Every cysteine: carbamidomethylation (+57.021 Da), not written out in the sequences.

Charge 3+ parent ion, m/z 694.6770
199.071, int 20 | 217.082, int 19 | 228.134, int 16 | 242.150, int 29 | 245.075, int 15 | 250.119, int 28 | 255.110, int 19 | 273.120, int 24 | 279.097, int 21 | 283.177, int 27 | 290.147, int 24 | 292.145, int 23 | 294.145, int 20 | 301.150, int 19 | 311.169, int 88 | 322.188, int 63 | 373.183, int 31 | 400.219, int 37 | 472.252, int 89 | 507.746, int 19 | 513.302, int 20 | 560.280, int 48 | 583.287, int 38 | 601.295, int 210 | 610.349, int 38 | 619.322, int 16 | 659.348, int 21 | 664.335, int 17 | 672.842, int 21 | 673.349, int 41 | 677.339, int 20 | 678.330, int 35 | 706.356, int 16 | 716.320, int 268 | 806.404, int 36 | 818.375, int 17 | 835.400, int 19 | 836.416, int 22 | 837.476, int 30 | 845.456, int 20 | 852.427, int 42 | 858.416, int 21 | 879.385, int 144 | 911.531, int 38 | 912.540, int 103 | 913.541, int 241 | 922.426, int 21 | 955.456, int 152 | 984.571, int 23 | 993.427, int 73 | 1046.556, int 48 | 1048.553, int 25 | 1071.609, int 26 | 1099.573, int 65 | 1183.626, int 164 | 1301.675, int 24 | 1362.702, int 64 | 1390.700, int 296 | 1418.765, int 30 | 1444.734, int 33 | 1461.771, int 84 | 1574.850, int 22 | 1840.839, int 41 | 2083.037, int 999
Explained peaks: 858.416 y7 | 955.456 y8 +P | 1840.839 y17 | 507.746 b10(2+) | 836.416 b16(2+) | 673.349 prec-CH4SO(3+)
ID: KISVMGHGM[+15.9949]GIPSCSIYTK
Match confidence: 0.20
Competing matches: KISVM[+15.9949]GHGMGIPSCSIYTK - 0.15
Too few site-determining ions to place the modification firmly.

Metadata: Material from Enterobacter cloacae was analysed. Sample conditions: strain: ATCC 23355; material: cell lysate; extract: streptavidin enrichment of click-labelled proteins. Cleaved with trypsin. Data were collected on Q Exactive Plus. The software merged each recognised isotope cluster into one peak at charge 1.